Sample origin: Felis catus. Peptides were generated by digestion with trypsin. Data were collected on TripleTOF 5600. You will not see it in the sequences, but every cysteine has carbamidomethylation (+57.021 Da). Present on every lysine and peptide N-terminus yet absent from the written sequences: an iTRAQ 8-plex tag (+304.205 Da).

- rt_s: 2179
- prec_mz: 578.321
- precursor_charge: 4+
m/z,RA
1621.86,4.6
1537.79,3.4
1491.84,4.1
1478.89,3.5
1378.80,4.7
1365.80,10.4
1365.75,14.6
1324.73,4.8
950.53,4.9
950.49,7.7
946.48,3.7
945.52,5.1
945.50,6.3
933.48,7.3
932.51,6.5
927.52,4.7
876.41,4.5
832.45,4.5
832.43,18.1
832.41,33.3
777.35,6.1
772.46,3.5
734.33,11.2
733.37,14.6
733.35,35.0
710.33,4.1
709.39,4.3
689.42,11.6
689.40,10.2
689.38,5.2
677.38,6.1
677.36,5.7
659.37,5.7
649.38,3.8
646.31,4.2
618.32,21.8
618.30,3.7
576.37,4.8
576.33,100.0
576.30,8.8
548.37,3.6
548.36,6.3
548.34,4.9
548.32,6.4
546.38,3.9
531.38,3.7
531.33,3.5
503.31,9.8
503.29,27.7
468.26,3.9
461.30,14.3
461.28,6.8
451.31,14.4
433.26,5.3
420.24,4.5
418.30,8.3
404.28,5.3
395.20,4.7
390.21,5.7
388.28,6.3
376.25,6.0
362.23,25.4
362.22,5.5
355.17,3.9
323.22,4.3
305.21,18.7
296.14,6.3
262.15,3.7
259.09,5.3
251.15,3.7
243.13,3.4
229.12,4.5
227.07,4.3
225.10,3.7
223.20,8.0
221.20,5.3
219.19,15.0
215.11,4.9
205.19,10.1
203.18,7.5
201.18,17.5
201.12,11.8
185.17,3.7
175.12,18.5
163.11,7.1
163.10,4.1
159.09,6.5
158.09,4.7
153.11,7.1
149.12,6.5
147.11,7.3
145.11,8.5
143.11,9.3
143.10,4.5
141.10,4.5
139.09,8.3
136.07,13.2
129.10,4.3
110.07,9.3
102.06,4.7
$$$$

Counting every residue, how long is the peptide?
The peptide is 15 residues long.

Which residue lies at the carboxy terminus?
R, arginine.

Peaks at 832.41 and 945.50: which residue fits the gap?
The gap is 113.09, which matches leucine or isoleucine (L/I), residue mass 113.08.

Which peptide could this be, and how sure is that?
  GVDIEDKIVDDLQSR (confidence 0.99)

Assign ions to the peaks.
158.09	y1-NH3+
175.12	y1+
262.15	y2+
305.21	intact tag
362.23	b1+
390.21	y3+
461.30	b2+
503.29	y4+
548.34	a3+
576.33	b3+
618.32	y5+
677.38	int. EDK
689.40	y9++
689.42	b4+
733.35	y6+
832.41	y7+
933.48	b6+
945.50	y8+
1365.80	b7+
1478.89	b8+
1621.86	y11+

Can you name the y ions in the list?
y1, y2, y3, y4, y5, y6, y7, y8, y9 and y11.

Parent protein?
DNA/pantothenate metabolism flavoprotein C-terminal domain-containing protein (PPCS, A0ABI8ABC3), residues 393 to 407.

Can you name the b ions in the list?
b1, b2, b3, b4, b6, b7 and b8.

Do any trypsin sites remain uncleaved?
Total missed: 1 (after K7).